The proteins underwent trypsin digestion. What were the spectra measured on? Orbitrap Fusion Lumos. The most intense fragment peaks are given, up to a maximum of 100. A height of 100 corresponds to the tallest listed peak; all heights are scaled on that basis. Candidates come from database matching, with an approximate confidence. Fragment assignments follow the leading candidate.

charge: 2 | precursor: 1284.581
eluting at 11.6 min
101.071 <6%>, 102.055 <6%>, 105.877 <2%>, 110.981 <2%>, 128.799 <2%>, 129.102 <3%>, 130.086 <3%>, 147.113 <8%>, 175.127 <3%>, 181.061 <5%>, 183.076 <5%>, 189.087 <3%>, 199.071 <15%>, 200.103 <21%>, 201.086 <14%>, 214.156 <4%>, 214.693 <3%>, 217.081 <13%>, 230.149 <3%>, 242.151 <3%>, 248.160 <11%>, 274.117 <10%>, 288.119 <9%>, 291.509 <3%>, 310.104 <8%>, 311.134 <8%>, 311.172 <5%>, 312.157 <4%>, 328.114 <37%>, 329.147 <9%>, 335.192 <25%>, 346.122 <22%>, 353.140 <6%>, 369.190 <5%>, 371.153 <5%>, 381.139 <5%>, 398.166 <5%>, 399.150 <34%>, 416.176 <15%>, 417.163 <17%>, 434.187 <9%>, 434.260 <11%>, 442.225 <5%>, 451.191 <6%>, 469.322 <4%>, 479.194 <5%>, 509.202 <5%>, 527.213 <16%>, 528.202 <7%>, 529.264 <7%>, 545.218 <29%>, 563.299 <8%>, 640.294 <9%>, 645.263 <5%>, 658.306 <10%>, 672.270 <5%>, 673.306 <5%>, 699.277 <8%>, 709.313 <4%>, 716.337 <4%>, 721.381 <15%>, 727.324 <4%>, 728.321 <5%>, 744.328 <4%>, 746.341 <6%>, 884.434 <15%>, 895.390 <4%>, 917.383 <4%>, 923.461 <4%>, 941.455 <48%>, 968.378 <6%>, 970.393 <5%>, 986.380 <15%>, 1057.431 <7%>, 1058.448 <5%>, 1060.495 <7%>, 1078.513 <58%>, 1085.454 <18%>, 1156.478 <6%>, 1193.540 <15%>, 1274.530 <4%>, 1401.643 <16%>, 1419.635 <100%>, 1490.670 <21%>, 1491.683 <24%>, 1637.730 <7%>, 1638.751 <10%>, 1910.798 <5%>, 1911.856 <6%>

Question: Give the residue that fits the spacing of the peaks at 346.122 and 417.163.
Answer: The match is alanine (A): gap 71.041, residue mass 71.037.

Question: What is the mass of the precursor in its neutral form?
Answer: The neutral mass is 2567.147 Da, from (m/z − 1.00728) × 2.

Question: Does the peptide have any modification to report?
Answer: None to report.

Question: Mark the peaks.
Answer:
101.071	Imm-Q
102.055	a1
129.102	y1-H2O
130.086	y1-NH3
147.113	y1
183.076	internal EA-H2O
189.087	a2
199.071	b2-H2O
200.103	internal AQ
201.086	internal EA
214.156	internal QI-CO
217.081	b2
230.149	y2-H2O
242.151	internal QI
248.160	y2
274.117	internal SW
288.119	internal SEA
311.134	internal EAQ-H2O
328.114	b3-H2O
329.147	internal EAQ
335.192	y3
346.122	b3
399.150	b4-H2O
416.176	internal SEAQ
417.163	b4
434.260	y4
442.225	internal EAQI
527.213	b5-H2O
545.218	b5
563.299	y5
640.294	b6-H2O
658.306	b6
727.324	b7-H2O
884.434	y8
941.455	y9
1060.495	y10-H2O
1078.513	y10
1193.540	y11
1419.635	y13
1637.730	y15

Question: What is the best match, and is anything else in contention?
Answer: ESEAQISWFAPEDHGYGTEVSTK [very high, 99%]

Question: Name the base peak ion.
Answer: At m/z 1419.635: y13, corresponding to the last 13 residues (PEDHGYGTEVSTK), charge 1+.